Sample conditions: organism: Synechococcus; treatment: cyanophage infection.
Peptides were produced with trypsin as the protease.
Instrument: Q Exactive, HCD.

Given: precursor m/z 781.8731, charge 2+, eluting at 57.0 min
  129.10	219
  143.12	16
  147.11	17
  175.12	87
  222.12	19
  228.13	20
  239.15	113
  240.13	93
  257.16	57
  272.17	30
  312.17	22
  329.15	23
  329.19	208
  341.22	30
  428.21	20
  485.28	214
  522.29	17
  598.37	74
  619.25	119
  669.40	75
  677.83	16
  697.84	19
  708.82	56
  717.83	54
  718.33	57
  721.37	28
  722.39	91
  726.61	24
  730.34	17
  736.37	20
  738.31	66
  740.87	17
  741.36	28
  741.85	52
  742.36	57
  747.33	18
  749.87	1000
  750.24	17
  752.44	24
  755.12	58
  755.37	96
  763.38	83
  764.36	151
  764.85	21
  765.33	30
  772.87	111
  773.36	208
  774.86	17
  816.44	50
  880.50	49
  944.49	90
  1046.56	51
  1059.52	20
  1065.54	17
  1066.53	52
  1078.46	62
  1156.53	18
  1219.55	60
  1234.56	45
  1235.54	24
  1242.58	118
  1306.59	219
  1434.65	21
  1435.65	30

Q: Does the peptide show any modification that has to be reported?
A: Yes. The peptide carries the following: carbamidomethylation on C4 and oxidation on M7.

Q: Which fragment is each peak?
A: 175.12 y1 | 239.15 b2-18 | 240.13 b2-17 | 257.16 b2 | 272.17 y2 | 312.17 y3-17 | 329.19 y3 | 341.22 internal-AIGV | 485.28 y5 | 598.37 y6 | 619.25 b5 | 669.40 y7 | 708.82 y13-18^2+ | 717.83 y13^2+ | 718.33 y13^2+ iso1 | 749.87 prec-64^2+ | 752.44 y8-64 | 772.87 prec-18^2+ | 773.36 prec-17^2+ | 816.44 y8 | 880.50 y9-64 | 944.49 y9 | 1059.52 y10 | 1078.46 b9 | 1219.55 y11 | 1234.56 b11 | 1242.58 y12-64 | 1306.59 y12 | 1434.65 y13 | 1435.65 y13 iso1

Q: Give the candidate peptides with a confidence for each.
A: KQSC(+57.02)DQM(+15.99)AIGVGPR, probability 0.99

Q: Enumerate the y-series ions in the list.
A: y1, y2, y3, y5, y6, y7, y8, y9, y10, y11, y12 and y13.

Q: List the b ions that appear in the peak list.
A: b2, b5, b9 and b11.

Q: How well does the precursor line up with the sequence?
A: Calculation gives m/z 781.8743, hence an error of -1.6 ppm.

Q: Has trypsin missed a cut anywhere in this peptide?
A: Yes; the enzyme missed 1, after K1.